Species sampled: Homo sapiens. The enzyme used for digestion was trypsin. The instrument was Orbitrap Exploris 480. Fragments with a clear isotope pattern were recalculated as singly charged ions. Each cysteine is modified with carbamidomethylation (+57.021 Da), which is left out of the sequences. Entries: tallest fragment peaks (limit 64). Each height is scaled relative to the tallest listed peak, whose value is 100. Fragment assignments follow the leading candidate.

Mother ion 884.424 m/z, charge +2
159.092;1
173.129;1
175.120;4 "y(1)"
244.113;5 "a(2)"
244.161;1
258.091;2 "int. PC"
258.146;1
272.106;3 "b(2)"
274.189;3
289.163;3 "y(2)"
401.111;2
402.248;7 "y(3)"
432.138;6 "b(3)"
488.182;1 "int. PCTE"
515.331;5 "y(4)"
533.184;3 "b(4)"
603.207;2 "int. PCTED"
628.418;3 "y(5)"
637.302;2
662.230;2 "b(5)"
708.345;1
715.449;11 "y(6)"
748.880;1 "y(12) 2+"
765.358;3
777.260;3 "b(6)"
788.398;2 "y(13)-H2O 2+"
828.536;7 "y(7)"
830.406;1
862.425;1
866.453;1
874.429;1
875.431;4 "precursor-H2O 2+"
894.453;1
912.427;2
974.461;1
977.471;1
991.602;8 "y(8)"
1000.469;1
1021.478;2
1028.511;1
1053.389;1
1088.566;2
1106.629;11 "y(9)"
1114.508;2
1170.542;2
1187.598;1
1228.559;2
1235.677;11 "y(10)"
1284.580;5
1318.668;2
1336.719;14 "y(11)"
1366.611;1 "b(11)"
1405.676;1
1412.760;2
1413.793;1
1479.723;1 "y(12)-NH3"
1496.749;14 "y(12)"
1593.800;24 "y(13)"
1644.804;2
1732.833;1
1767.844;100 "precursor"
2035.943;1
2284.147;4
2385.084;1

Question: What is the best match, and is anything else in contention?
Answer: [Carbamyl]-MPCTEDYLSLILNR - fairly high, 85%

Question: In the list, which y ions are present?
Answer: y1, y2, y3, y4, y5, y6, y7, y8, y9, y10, y11, y12 and y13.